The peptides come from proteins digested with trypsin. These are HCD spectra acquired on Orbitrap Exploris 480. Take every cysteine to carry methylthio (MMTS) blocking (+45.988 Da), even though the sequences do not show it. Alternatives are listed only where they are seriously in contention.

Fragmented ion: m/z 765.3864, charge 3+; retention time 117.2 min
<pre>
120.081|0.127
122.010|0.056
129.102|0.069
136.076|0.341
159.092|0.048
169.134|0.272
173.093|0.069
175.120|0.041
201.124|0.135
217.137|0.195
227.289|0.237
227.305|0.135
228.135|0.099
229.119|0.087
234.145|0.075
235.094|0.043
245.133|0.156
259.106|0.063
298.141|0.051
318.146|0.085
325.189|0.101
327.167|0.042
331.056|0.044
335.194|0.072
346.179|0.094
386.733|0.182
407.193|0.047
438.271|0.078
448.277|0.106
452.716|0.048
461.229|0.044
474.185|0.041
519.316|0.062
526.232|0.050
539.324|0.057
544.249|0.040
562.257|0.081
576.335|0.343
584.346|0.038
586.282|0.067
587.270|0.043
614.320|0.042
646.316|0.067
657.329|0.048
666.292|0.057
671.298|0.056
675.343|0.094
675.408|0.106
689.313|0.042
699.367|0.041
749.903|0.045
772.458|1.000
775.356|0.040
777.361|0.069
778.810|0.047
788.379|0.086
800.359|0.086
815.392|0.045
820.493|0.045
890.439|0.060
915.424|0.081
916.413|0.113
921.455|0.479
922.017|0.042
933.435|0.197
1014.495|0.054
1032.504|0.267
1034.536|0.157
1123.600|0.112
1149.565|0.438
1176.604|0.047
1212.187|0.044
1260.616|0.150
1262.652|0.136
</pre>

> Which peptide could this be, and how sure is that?
LMTSELSGNVIDICPVGALTSK
Confidence: very high

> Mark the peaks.
mz,ion
129.102,y1-18
159.092,y3-18^2
201.124,int. LS
217.137,a2
228.135,int. VGA
229.119,int. ID
234.145,y2
245.133,b2
259.106,int. SGN
325.189,int. PVGA
335.194,y3
346.179,b3
386.733,y8^2
438.271,int. PVGAL
448.277,y4
452.716,y9-17^2
461.229,y9^2
519.316,y5
539.324,int. PVGALT
544.249,b5-18
562.257,b5
576.335,y6
657.329,b6-18
675.343,b6
675.408,y7
772.458,y8
915.424,b9-18
916.413,b9-17
921.455,y9
933.435,b9
1014.495,b10-18
1032.504,b10
1034.536,y10
1149.565,y11
1260.616,b12
1262.652,y12

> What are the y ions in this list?
y2, y3, y4, y5, y6, y7, y8, y9, y10, y11 and y12.

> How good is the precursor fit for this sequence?
The computed m/z is 765.3862; the error is therefore +0.3 ppm.

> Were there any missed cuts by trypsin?
Missed sites: 0.

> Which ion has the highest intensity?
Assignment for m/z 772.458: y8, i.e. the last 8 residues (PVGALTSK), charge 1+.